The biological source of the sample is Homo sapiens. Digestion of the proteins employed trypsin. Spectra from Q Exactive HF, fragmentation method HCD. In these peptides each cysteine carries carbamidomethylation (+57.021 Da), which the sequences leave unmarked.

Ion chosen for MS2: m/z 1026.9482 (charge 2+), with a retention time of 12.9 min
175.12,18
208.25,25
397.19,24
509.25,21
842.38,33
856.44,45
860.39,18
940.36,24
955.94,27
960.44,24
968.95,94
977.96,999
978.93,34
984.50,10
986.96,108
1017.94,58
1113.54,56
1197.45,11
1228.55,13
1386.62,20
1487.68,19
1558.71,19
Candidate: GRNS(ph)ATSADEQPHIGNYR
P(correct): 0.95
Next best: none
Modified residues: phosphorylation on S4
Molecular formula: C80H126N29O33P
Calculated mass: 2051.8810 Da
Error: +0.4 ppm
Share of listed intensity explained: 80%
Bond coverage: 8 of 17
Protein: Serine/threonine-protein kinase MARK2 (MARK2, Q7KZI7)
Organism: Homo sapiens
Measured neutral mass: 2051.882 Da
Identified fragments: 175.12: y1; 397.19: b4-H3PO4; 509.25: y4; 842.38: b9-H3PO4; 856.44: y7; 940.36: b9; 977.96: precursor-H3PO4++; 984.50: y8; 1017.94: precursor-H2O++; 1113.54: y9; 1197.45: b11; 1386.62: y12; 1487.68: y13; 1558.71: y14